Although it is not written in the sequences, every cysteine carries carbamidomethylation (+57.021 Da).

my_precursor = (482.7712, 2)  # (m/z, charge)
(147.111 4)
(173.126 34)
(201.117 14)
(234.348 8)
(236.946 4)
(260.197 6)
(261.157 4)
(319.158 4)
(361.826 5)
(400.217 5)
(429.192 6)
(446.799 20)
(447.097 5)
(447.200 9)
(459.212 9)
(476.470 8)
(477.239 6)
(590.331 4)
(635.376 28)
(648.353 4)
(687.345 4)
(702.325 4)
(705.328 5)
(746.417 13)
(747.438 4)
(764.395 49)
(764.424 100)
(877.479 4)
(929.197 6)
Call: SLEEFVIK - very high
Mods: none; Calculated mass: 963.5277 Da; Bonds covered: 5 of 7; Taxon: Fasciola hepatica; Observed mass: 963.528 Da; Stretches of unproven order: S1-L2, F5-V6
Peak labels: 147.11 -> y1; 260.20 -> y2; 635.38 -> y5; 764.42 -> y6; 459.21 -> b4; 746.42 -> y6-H2O; 687.35 -> b6-H2O; 173.13 -> a2

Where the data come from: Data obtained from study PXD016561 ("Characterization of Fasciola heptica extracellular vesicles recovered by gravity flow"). Species: Fasciola hepatica. Conditions of this sample: material: extracellular vesicles from excretory-secretory products; time: adult stage, 5 h culture; extract: gravity flow dialysis isolation. Protease: trypsin.